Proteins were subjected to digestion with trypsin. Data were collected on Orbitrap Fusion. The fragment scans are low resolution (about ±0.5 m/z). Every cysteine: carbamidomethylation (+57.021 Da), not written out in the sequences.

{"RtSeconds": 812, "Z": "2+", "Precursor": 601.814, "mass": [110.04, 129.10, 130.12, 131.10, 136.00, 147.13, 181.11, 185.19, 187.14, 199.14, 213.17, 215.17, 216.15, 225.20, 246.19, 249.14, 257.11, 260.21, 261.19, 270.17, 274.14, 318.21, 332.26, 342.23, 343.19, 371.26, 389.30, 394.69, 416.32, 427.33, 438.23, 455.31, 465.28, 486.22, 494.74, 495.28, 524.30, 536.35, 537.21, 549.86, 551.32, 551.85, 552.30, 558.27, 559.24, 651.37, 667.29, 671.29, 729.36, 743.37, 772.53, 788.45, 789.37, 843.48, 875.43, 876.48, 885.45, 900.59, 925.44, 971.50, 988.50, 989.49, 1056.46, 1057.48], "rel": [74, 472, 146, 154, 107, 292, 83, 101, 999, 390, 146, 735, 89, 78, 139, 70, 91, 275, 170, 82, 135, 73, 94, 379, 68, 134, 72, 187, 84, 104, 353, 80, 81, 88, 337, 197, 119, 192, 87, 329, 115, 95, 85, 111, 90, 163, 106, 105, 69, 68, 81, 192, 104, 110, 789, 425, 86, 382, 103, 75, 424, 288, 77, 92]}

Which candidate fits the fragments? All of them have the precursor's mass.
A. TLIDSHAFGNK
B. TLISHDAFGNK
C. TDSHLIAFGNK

TLISHDAFGNK, option B. Series b and y, matched ions: 14 for A, 18 for B and 9 for C.

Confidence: confident
Assignments: 110.04 [imm. H], 129.10 [y1-H2O], 147.13 [y1], 187.14 [a2], 215.17 [b2], 261.19 [y2], 318.21 [y3], 394.69 [y7^2+], 438.23 [y8^2+], 465.28 [y4], 494.74 [y9^2+], 536.35 [y5], 537.21 [y5 iso1], 551.32 [y10^2+], 651.37 [y6], 667.29 [b6], 788.45 [y7], 789.37 [y7 iso1], 875.43 [y8], 876.48 [y8 iso1], 885.45 [b8], 971.50 [y9-NH3], 988.50 [y9], 989.49 [y9 iso1], 1056.46 [b10]